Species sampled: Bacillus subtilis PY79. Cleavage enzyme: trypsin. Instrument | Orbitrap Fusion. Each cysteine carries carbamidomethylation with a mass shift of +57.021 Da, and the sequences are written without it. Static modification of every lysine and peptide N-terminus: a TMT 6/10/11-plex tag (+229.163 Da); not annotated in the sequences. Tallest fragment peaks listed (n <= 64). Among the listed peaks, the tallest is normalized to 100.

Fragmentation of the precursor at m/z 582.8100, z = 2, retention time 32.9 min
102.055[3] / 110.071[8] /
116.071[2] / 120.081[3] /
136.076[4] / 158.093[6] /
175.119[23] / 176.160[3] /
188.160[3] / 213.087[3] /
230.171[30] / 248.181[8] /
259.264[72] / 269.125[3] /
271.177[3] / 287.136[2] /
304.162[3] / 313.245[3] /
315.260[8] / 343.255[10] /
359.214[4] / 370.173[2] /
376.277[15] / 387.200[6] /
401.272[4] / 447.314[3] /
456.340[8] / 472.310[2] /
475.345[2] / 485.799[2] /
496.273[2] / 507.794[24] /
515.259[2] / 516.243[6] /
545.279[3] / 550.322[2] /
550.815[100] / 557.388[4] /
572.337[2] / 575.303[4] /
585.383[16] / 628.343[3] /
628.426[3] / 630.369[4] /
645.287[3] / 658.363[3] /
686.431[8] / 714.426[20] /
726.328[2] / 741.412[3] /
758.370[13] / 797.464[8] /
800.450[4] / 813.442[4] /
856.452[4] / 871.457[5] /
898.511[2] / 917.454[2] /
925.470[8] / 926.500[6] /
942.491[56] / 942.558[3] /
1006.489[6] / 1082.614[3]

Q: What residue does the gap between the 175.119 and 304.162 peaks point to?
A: The two peaks differ by 129.043; this matches glutamate (E), residue mass 129.043.

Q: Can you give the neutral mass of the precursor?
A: The calculation (m/z − 1.00728) × 2 returns 1163.605 Da.

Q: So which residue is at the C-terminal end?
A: R (arginine).

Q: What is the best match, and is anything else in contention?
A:
1) ILEEM[+15.9949]ER [secure, 99%]

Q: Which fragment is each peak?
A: {"y1+": 175.12, "y2+": 304.16, "b1+": 343.26, "b2+": 456.34, "b3+": 585.38, "b4+": 714.43, "y1-NH3+": 158.09, "y2-NH3+": 287.14, "y3-CH4SO+": 387.20, "y4-CH4SO+": 516.24, "y5-CH4SO+": 645.29, "y6-CH4SO+": 758.37, "b5-CH4SO+": 797.46, "b6-CH4SO+": 926.50, "a1+": 315.26, "a3+": 557.39, "a4+": 686.43, "precursor-CH4SO++": 550.82, "imm. E": 102.06, "intact tag": 230.17}

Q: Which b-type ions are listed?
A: b1, b2, b3 and b4.

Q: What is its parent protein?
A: UPF0750 membrane protein YpjC (ypjC, P42978), residues 216 to 222.

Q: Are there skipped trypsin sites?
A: There are none.

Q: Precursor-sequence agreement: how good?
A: A theoretical m/z of 582.8102 puts the error at -0.4 ppm.